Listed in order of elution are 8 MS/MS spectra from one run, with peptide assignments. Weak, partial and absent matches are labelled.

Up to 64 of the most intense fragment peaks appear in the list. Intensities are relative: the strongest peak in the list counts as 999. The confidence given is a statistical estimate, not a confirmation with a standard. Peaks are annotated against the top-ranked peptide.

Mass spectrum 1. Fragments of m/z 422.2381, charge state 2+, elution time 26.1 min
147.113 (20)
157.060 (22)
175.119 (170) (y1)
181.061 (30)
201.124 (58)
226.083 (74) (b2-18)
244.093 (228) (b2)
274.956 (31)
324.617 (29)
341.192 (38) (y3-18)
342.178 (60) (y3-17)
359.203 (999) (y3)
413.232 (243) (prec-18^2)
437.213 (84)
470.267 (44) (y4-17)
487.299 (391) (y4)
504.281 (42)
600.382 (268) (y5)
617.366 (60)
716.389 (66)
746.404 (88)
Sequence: ENIKPSR
Probability: 85%
Matched intensity: 83%
Backbone bonds with an ion: 4 of 6
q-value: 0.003

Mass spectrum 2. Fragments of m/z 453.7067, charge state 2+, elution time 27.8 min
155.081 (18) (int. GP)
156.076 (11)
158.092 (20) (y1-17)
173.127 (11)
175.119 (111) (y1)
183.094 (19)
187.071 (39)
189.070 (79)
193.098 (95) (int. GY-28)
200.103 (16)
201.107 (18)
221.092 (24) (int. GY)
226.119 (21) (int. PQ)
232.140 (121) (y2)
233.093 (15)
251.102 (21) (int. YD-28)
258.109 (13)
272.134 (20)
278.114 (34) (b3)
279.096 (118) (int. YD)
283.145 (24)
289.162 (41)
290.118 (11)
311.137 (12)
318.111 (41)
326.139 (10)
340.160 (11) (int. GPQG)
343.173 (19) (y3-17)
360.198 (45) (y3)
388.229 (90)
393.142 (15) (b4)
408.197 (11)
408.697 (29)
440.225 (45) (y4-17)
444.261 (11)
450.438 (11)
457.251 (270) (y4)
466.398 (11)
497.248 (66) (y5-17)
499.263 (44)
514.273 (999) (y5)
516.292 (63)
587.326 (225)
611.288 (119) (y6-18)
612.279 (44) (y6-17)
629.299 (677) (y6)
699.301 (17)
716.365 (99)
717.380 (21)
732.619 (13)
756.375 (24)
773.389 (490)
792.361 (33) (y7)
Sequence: GGYDGPQGR
Probability: 99%
Matched intensity: 66%
Backbone bonds with an ion: 7 of 8
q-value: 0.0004
Looks chimeric with: MGEAQVNR/2 at m/z 452.72, with 189.070 -> b2, 289.162 -> y2, 318.111 -> b3, 388.229 -> y3, 516.292 -> y4, 587.326 -> y5, 716.365 -> y6, 773.389 -> y7

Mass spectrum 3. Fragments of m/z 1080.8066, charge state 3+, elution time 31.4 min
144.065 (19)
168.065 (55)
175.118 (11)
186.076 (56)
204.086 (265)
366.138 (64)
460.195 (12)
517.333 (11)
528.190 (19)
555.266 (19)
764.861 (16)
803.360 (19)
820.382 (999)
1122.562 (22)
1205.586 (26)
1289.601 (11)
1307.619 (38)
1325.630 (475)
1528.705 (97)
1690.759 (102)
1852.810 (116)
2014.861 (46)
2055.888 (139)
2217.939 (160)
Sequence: not identified

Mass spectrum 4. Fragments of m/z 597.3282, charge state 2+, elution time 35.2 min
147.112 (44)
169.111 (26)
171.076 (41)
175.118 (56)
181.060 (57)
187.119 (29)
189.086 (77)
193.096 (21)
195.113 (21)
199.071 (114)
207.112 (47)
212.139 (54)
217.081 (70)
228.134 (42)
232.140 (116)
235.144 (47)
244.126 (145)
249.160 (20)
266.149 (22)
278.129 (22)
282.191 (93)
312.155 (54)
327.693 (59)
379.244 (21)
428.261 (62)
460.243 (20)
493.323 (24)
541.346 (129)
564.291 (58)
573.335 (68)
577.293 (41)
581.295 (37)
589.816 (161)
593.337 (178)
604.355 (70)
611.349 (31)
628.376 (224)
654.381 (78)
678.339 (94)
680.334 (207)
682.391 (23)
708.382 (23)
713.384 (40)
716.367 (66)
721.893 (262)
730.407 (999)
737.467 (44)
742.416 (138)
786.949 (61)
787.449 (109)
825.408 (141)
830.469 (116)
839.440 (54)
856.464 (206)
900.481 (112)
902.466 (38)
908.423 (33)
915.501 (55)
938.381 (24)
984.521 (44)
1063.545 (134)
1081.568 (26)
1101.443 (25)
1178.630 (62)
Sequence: not identified

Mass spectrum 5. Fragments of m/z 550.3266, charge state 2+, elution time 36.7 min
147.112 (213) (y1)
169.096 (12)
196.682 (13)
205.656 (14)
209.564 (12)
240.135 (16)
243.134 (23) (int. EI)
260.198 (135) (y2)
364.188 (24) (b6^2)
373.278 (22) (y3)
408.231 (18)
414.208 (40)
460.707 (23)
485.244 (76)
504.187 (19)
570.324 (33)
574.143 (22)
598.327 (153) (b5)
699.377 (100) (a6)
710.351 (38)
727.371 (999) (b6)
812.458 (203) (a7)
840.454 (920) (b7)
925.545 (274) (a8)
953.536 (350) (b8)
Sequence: NVVREEILK
Probability: 75%

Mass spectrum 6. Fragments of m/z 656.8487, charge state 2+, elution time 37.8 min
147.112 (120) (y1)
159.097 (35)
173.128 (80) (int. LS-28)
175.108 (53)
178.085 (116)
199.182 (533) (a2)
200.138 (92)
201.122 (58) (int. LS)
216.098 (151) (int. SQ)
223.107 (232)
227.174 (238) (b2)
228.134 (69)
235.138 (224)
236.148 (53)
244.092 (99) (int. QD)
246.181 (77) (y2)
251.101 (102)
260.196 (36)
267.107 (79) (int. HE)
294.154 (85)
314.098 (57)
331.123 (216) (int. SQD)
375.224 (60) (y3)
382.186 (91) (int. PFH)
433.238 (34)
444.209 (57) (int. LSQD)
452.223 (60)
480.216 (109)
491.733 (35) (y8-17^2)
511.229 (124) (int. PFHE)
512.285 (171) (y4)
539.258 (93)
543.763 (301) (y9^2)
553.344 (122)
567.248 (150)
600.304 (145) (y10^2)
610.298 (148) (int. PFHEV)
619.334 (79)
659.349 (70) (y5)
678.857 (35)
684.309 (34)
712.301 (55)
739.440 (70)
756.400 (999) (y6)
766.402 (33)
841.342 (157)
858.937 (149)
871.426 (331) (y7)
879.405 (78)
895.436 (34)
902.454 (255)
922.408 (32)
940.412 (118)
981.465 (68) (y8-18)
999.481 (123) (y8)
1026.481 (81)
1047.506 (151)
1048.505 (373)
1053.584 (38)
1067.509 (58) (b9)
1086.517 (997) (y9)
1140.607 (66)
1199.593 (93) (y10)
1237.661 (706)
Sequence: LLSQDPFHEVK
Probability: 99%
Matched intensity: 56%
Backbone bonds with an ion: 10 of 10
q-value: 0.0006

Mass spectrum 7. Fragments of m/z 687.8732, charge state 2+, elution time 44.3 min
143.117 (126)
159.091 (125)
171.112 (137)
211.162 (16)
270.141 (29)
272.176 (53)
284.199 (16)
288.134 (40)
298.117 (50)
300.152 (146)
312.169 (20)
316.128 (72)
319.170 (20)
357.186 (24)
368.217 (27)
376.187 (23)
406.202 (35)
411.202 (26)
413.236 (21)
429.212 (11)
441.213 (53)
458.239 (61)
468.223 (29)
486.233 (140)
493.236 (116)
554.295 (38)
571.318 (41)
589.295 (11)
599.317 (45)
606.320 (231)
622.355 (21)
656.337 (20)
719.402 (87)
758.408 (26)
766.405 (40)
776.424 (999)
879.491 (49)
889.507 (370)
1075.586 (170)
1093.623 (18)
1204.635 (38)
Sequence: no peptide assigned

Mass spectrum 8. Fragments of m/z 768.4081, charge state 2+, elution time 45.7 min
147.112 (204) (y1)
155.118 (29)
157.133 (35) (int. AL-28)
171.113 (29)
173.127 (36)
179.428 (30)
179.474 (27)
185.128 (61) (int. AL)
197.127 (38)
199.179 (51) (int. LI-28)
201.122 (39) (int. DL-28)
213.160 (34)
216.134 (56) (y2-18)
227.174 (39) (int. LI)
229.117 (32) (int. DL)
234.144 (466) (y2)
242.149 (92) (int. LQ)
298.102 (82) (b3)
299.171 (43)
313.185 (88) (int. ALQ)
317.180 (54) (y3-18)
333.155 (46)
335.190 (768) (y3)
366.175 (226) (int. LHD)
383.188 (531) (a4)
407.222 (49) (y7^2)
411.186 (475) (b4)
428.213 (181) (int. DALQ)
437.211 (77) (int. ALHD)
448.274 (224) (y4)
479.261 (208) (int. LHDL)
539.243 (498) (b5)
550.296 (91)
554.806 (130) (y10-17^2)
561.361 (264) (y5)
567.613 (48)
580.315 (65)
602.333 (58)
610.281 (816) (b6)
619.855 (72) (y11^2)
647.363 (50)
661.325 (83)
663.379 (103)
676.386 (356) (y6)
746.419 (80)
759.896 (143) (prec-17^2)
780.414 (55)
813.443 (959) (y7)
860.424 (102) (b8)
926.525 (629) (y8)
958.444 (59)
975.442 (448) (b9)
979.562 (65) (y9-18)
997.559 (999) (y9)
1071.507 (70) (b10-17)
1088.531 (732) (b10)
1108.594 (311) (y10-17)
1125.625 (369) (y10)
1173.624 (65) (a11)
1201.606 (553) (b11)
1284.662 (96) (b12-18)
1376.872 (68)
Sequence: (-17.03)-QDALQALHDLITSK
Probability: 99%
Matched intensity: 92%
Backbone bonds with an ion: 11 of 13
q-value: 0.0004

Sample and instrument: Source organism: Arabidopsis thaliana. The digest was prepared with trypsin.